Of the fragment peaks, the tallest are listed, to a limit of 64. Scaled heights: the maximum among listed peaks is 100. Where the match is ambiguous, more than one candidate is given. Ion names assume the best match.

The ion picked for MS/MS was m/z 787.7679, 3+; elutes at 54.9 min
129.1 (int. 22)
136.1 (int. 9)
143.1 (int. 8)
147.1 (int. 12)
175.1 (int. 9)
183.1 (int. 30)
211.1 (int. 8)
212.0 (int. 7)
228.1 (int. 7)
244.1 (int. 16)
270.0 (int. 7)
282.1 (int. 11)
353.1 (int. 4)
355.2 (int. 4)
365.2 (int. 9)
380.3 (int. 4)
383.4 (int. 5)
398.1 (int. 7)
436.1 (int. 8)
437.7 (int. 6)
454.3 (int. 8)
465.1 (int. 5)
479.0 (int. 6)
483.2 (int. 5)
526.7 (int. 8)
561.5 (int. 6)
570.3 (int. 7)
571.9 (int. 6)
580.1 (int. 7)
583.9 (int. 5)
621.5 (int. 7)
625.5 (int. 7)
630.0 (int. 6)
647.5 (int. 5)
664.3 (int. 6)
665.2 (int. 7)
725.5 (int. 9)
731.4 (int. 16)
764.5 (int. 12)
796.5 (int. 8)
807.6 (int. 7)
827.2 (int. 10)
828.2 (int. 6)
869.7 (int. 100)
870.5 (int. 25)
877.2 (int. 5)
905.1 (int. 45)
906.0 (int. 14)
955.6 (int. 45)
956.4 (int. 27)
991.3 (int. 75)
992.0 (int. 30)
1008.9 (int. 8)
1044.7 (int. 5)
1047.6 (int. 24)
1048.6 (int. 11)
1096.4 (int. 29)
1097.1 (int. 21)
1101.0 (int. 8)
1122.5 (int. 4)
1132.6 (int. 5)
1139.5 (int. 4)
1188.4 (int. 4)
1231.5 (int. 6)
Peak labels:
y1 +R	175.1
y8	827.2
y12 2+	664.3
y14 2+ +AE	764.5
y16 2+ +PI	869.7
y17 2+ +A	905.1
y18 2+ +T	955.6
y19 2+ +A	991.3
y20 2+ +L	1047.6
y21 2+ +P	1096.4
y21 3+	731.4
b21 2+	1044.7
a2	143.1
a4	353.1
y8 13C	828.2
Leading candidate: AVPLATAPIAEQRTDNVPAATVR [0.99]
PTMs: none
Chemical formula: C102H173N31O33
Calculated monoisotopic mass: 2360.2812 Da
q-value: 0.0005
Stretches of unproven order: A1-V2, P8-I9, A10-E11, Q12-D15, N16-T21

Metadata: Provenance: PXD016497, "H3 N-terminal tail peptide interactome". The specimen is from Xenopus laevis. Sample details: material: egg extract; extract: biotinylated H3.3 N-terminal tail peptide pull-down, streptavidin beads. Proteins were subjected to digestion with trypsin. Fragmentation: HCD; instrument: Orbitrap Fusion. Low-resolution MS/MS; allow 0.5 m/z on fragment masses.